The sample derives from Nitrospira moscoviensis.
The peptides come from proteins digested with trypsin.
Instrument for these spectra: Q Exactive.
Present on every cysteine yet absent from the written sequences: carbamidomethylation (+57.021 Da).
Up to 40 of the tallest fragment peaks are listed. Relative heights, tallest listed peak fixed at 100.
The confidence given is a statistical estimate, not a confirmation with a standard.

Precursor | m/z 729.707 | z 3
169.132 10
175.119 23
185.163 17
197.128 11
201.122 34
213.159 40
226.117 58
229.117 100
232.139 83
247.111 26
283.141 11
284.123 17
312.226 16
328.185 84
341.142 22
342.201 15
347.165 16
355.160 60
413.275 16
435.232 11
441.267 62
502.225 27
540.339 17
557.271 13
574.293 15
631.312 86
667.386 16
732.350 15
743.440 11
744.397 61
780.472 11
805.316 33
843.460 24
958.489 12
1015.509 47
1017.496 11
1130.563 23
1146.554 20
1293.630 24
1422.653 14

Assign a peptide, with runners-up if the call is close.
VEVLVPQEFMGDVIGNLN[+0.9840]GR
Assignment confidence: 0.99

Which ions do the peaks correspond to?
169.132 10 internal-VP-CO
175.119 23 y1
185.163 17 internal-VL-CO
197.128 11 internal-VP
201.122 34 a2
213.159 40 internal-VL
226.117 58 internal-PQ
229.117 100 b2
232.139 83 y2
247.111 26 unassigned
283.141 11 unassigned
284.123 17 unassigned
312.226 16 internal-VLV
328.185 84 b3
341.142 22 unassigned
342.201 15 internal-EVL
347.165 16 y3
355.160 60 internal-PQE
413.275 16 a4
435.232 11 unassigned
441.267 62 b4
502.225 27 internal-PQEF
540.339 17 b5
557.271 13 y5-NH3
574.293 15 y5
631.312 86 y6
667.386 16 unassigned
732.350 15 unassigned
743.440 11 unassigned
744.397 61 y7
780.472 11 unassigned
805.316 33 unassigned
843.460 24 y8
958.489 12 y9
1015.509 47 y10
1017.496 11 unassigned
1130.563 23 unassigned
1146.554 20 y11
1293.630 24 y12
1422.653 14 y13

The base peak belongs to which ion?
m/z 229.117, ion b2, the first 2 residues (VE), charge 1+.

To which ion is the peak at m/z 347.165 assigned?
The peak at m/z 347.165 belongs to y3, i.e. the last 3 residues (NGR), charge 1+.

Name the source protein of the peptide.
Elongation factor G (fusA, A0A0K2G9I2), residues 607 to 626.